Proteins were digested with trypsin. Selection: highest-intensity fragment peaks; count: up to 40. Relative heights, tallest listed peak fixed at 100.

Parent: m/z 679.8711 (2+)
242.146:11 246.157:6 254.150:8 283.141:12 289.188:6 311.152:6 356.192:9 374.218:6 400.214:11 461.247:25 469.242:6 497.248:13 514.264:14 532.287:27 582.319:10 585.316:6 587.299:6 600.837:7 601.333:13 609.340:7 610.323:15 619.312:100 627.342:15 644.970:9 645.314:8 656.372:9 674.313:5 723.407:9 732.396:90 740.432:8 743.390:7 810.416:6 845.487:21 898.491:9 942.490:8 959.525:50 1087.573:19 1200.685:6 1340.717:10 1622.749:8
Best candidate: ASLQNLLSASQAR
Confidence in the match: very high
Next best: none
PTMs: none
Elemental formula: C56H99N19O20
Theoretical neutral mass: 1357.7314 Da
Matched intensity: 76%
Bond coverage: 10 of 12
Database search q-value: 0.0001
Precursor neutral mass: 1357.728 Da
Order taken from the database: A1-S2, A12-R13
Interpreted peaks: 619.312 = y6 | 732.396 = y7 | 959.525 = y9 | 532.287 = y5 | 461.247 = y4 | 845.487 = y8 | 1087.573 = y10 | 610.323 = b6-NH3 | 627.342 = b6 | 514.264 = b5 | 400.214 = b4 | 356.192 = int(LQN) | 723.407 = b7-NH3 | 898.491 = b9 | 254.150 = b3-H2O | 740.432 = b7 | 942.490 = y9-NH3 | 600.837 = y11²⁺ | 609.340 = b6-H2O | 374.218 = y3 | 1200.685 = y11 | 246.157 = y2